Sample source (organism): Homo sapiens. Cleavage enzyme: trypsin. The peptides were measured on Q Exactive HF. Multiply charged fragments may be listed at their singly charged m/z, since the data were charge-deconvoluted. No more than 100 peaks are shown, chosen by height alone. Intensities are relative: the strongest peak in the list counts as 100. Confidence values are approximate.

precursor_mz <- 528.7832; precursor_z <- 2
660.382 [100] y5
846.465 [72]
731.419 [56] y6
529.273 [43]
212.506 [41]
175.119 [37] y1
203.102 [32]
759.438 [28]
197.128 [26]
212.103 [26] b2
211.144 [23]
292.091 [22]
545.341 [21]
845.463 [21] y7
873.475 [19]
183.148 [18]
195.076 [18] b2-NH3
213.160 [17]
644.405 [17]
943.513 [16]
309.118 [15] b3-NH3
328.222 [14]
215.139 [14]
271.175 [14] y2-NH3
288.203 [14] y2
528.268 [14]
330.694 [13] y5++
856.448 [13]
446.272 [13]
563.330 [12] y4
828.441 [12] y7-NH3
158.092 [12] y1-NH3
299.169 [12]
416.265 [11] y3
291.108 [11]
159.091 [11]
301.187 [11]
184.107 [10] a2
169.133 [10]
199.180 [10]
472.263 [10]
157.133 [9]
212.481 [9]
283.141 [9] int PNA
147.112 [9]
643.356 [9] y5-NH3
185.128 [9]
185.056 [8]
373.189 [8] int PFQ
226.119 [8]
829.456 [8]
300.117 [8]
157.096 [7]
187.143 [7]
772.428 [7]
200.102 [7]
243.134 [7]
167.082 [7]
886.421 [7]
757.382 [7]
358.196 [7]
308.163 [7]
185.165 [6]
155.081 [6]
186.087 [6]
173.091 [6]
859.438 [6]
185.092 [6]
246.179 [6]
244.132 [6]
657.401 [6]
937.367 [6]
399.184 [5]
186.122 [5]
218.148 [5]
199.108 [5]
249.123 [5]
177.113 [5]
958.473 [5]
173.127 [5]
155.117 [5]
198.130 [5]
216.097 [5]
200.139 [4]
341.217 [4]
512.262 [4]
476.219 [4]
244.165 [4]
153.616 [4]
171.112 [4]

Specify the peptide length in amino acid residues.
9 residues long.

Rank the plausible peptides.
{"NPNAPFQIR": 0.99}

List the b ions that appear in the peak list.
b2.

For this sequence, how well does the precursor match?
Calculation gives m/z 528.7829, hence an error of +0.6 ppm.

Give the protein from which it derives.
STAGA complex 65 subunit gamma (SUPT7L, O94864), residues 122 to 130.